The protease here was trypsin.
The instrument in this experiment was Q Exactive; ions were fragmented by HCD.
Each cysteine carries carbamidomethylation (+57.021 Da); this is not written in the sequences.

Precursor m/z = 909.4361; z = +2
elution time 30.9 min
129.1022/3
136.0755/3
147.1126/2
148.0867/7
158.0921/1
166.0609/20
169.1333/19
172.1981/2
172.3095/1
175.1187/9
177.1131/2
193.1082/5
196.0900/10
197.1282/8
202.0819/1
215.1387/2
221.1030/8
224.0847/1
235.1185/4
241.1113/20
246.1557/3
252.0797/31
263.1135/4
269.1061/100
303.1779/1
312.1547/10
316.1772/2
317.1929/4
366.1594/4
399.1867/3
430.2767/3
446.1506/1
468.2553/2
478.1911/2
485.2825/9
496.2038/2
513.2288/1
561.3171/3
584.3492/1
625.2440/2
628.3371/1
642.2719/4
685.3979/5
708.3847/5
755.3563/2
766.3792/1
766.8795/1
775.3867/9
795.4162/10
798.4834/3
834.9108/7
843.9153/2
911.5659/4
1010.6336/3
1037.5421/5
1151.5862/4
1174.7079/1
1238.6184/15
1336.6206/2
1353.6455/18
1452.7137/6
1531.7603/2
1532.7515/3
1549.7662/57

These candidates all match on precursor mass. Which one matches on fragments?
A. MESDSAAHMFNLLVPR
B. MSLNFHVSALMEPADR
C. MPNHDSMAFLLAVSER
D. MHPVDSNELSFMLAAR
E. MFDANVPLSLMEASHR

MHPVDSNELSFMLAAR (D).

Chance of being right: 99%
Explained peaks:
y1-NH3	158.09
internal-PV-CO	169.13
y1	175.12
internal-PV	197.13
internal-SN	202.08
internal-HP	235.12
a2	241.11
y2	246.16
b2	269.11
internal-PVD	312.15
y3	317.19
b3	366.16
internal-PVDS	399.19
y4	430.28
internal-DSNE	446.15
internal-PVDSN	513.23
y5	561.32
internal-PVDSNE	642.27
y6	708.38
y14-H2O 2+	766.38
y14-NH3 2+	766.88
y14 2+	775.39
y7	795.42
y15-H2O 2+	834.91
y15 2+	843.92
y9	1037.54
y10	1151.59
y11	1238.62
y12-NH3	1336.62
y12	1353.65
y13	1452.71
y14-H2O	1531.76
y14-NH3	1532.75
y14	1549.77